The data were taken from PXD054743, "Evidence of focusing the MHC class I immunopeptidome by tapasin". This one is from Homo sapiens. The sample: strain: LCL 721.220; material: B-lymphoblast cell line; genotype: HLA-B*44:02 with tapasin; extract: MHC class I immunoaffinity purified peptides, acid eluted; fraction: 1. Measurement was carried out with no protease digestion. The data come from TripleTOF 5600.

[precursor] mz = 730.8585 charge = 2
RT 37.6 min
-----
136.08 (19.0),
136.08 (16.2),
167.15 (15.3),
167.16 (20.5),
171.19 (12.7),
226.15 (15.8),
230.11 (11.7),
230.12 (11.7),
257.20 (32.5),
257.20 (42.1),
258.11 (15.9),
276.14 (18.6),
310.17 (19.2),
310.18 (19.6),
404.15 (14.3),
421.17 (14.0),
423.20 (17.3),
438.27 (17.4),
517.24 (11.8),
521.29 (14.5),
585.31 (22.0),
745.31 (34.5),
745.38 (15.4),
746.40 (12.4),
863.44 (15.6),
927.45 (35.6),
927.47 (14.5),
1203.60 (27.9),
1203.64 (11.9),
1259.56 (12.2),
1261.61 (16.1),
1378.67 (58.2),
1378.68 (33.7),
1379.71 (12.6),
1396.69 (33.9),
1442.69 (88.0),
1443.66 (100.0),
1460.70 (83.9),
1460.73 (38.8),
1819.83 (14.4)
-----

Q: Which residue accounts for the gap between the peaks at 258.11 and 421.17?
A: Here the gap is 163.06, a match for tyrosine (Y) with its residue mass of 163.06.

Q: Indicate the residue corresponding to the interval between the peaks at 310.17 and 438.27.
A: Peak-to-peak difference 128.10; matches lysine (K), residue mass 128.09.

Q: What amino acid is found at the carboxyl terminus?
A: Tyrosine, Y.

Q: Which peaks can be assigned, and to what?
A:
310.17 → y2
438.27 → y3
585.31 → y4
927.47 → y7
1203.60 → y9
258.11 → b2
421.17 → b3
404.15 → b3-NH3
745.31 → b6-H2O
1261.61 → b10-H2O
230.12 → a2
1460.70 → prec
136.08 → imm. Y

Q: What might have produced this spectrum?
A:
- QEYLNDLM(+15.99)KKY: firm